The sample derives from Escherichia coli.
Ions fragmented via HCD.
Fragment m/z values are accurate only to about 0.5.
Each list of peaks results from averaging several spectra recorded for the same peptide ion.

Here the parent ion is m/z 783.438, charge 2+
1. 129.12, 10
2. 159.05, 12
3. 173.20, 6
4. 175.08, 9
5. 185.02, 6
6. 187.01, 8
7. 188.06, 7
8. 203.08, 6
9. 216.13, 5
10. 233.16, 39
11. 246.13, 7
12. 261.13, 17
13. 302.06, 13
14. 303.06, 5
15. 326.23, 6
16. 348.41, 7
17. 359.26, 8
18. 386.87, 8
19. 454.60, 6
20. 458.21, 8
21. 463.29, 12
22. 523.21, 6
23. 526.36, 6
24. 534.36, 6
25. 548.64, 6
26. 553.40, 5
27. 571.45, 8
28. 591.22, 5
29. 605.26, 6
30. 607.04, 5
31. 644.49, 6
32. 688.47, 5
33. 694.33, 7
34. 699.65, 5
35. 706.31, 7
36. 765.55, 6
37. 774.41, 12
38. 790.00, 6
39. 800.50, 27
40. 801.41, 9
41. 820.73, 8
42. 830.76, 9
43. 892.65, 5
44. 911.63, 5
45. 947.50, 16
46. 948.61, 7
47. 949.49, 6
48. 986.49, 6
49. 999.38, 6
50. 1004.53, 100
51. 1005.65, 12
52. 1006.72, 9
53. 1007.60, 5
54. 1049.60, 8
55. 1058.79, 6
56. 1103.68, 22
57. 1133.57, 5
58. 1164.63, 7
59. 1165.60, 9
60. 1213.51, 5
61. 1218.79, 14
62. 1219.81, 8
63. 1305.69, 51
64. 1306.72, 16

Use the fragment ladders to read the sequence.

Precursor neutral mass is 1564.861 Da (m/z 783.438, charge state 2+).

y series read C-terminus first; origin at water plus a proton (19.018):
y1 175.08: +156.06 = R
y2 246.13: +71.05 = A
y3 359.26: +113.13 = L/I
y4 458.21: +98.95 = V
y5 571.45: +113.24 = L/I
y7 800.50: +229.05 = a gap that fits D + N, or K/Q + T (order open)
y8 947.50: +147.00 = F
y9 1004.53: +57.03 = G
y10 1103.68: +99.15 = V
y11 1218.79: +115.11 = D
y12 1305.69: +86.90 = S
Step from the final y ion to the whole peptide (MH+): 260.18 = a gap that fits E + M, or F + L/I, or L/I + M(+15.99), or P + Y (order open)

Reading the b ions from the N-terminus, with a proton (1.007) as the start:
b2 261.13: +260.12 = a gap that fits E + M, or F + L/I, or L/I + M(+15.99), or P + Y (order open)
b4 463.29: +202.16 = a gap that fits A + M, or C + V, or D + S, or T + T (order open)

These steps get as far as <gap 260.12>SDVGF<gap 229.05>LVLAR, leaving the gaps open. L stands for leucine or isoleucine, which have the same mass.

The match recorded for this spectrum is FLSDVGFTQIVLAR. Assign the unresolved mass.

- FL: calculated 260.152, observed 260.12
- TQ: calculated 229.106, observed 229.05
Whole peptide: calculated 1564.861 Da, measured 1564.861.

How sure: firm, 99%
Peak identities: 175.08 [y1+], 233.16 [a2+], 246.13 [y2+], 261.13 [b2+], 359.26 [y3+], 458.21 [y4+], 463.29 [b4+], 534.36 [a5+], 553.40 [y5-H2O+], 571.45 [y5+], 591.22 [a6+], 774.41 [precursor-H2O++], 800.50 [y7+], 801.41 [y7+ iso1], 947.50 [y8+], 948.61 [y8+ iso1], 986.49 [y9-H2O+], 1004.53 [y9+], 1005.65 [y9+ iso1], 1103.68 [y10+], 1218.79 [y11+], 1219.81 [y11+ iso1], 1305.69 [y12+], 1306.72 [y12+ iso1]